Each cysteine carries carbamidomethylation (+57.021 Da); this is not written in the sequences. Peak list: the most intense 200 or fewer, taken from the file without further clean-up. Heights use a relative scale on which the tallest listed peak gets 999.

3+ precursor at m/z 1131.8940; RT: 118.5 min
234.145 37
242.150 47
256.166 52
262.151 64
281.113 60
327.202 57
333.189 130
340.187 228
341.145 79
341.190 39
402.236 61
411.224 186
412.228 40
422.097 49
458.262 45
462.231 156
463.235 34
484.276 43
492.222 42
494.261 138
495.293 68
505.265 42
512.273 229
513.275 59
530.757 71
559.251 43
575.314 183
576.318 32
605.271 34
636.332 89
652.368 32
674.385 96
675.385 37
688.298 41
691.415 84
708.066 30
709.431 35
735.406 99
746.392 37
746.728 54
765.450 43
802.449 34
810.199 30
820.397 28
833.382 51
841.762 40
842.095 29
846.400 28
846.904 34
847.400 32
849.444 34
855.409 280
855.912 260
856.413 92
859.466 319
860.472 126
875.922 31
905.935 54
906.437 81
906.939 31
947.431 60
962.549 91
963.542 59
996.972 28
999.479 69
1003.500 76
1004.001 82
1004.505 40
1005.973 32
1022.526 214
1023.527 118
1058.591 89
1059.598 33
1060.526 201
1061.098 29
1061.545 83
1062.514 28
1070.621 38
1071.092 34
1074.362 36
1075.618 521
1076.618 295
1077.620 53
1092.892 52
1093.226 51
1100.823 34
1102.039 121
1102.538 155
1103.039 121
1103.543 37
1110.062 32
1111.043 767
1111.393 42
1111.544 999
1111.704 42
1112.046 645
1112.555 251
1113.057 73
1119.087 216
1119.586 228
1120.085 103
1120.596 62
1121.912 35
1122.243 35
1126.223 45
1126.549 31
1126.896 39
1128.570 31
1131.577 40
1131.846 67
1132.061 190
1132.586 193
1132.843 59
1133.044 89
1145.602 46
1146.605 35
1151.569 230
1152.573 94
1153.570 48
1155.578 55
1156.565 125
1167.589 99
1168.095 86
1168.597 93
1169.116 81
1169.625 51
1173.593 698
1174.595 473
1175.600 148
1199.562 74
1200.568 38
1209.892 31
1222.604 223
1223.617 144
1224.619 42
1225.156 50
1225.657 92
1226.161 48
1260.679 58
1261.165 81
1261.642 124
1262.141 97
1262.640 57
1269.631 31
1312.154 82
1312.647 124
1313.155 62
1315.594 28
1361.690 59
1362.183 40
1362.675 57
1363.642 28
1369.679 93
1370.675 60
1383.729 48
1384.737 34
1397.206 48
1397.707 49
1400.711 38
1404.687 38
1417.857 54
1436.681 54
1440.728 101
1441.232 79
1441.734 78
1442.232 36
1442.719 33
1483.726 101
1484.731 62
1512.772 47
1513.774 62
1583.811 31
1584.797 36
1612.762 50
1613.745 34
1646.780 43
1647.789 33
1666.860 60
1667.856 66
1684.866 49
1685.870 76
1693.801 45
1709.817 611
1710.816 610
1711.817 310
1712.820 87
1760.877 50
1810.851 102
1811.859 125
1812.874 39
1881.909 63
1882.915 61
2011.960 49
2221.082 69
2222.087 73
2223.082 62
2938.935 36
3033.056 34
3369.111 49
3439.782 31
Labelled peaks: 262.151 y_2 +SR; 333.189 y_3 +A; 462.231 y_4 +E; 575.314 y_5 +I; 674.385 y_6 +V; 802.449 y_7 +Q; 859.466 y_8 +G; 1022.526 y_9 +Y; 1151.569 y_10 +E; 1222.604 y_11 +A; 1369.679 y_12 +F; 1483.726 y_13 +N; 1612.762 y_14 +E; 1709.817 y_15 +P; 855.409 y_15²⁺; 1810.851 y_16 +T; 905.935 y_16²⁺; 1881.909 y_17 +A; 1005.973 y_18²⁺ +E; 1062.514 y_19²⁺ +I; 2221.082 y_20 +P; 1111.043 y_20²⁺; 1167.589 y_21²⁺ +I; 242.150 b_2 +[Acetyl]-AK; 605.271 b_5 +S[Phospho]PV; 833.382 b_7 +EV; 947.431 b_8 +N; 530.757 b_9²⁺ +L; 1173.593 b_10 +I; 1383.729 b_12 +PI; 1512.772 b_13 +E; 1583.811 b_14 +A; 1684.866 b_15 +T; 846.400 y_15-H2O²⁺; 846.904 y_15-NH3²⁺; 996.972 y_18-H2O²⁺; 1102.039 y_20-H2O²⁺; 636.332 b_6-H3PO4; 735.406 b_7-H3PO4; 849.444 b_8-H3PO4; 1075.618 b_10-H3PO4; 1155.578 b_10-H2O; 1156.565 b_10-NH3; 1666.860 b_15-H2O; 1145.602 a_10; 1126.223 precursor-NH3³⁺; 327.202 VNL internal; 340.187 PIE internal; 341.145 PEN internal; 411.224 PIEA internal; 492.222 KS[Phospho]PV internal; 512.273 PIEAT internal; 559.251 PENFA internal; 652.368 PVEVNL internal; 688.298 PENFAE internal; 341.190 PIE internal iso1; 412.228 PIEA internal iso1; 463.235 y_4 iso1; 513.275 PIEAT internal iso1; 576.318 y_5 iso1; 675.385 y_6 iso1; 847.400 y_15-NH3²⁺ iso1; 855.912 y_15²⁺ iso1; 856.413 y_15²⁺ iso2; 860.472 y_8 iso1; 906.437 y_16²⁺ iso1; 906.939 y_16²⁺ iso2; 1023.527 y_9 iso1; 1076.618 b_10-H3PO4 iso1; 1077.620 b_10-H3PO4 iso2; 1102.538 y_20-H2O²⁺ iso1; 1103.039 y_20-H2O²⁺ iso2; 1103.543 y_20-H2O²⁺ iso3; 1111.544 y_20²⁺ iso1; 1112.046 y_20²⁺ iso2; 1112.555 y_20²⁺ iso3; 1126.549 precursor-NH3³⁺ iso1; 1146.605 a_10 iso1; 1152.573 y_10 iso1; 1153.570 y_10 iso2; 1168.095 y_21²⁺ iso1; 1168.597 y_21²⁺ iso2; 1174.595 b_10 iso1; 1175.600 b_10 iso2; 1223.617 y_11 iso1; 1224.619 y_11 iso2; 1370.675 y_12 iso1; 1384.737 b_12 iso1; 1484.731 y_13 iso1; 1513.774 b_13 iso1; 1667.856 b_15-H2O iso1; 1685.870 b_15 iso1; 1710.816 y_15 iso1; 1711.817 y_15 iso2; 1712.820 y_15 iso3; 1811.859 y_16 iso1; 1812.874 y_16 iso2; 1882.915 y_17 iso1; 2222.087 y_20 iso1; 2223.082 y_20 iso2
Putative IDs:
1. [Acetyl]-AKS[Phospho]PVEVNLIPIEATPENFAEYGQVIEASR (confidence 0.99)
Mods: acetylation on the N-terminus and phosphorylation on S3
Explained intensity: 69%
Bond coverage: 24 of 29
Observed mass: 3392.660 Da
Residues whose order the peaks leave open: A1-K2, S3-V5, E6-V7, S29-R30

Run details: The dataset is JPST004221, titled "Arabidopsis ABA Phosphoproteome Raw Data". The sample was obtained from Arabidopsis thaliana. Sample details: strain: Col-0; genotype: wild type; material: shoot; treatment: abscisic acid (ABA); dose: 50 µM; time: 90 min; extract: phosphopeptide enrichment (HAMMOC). Peptides were generated by digestion with trypsin. For these measurements the instrument was Q Exactive and fragmentation was done by HCD.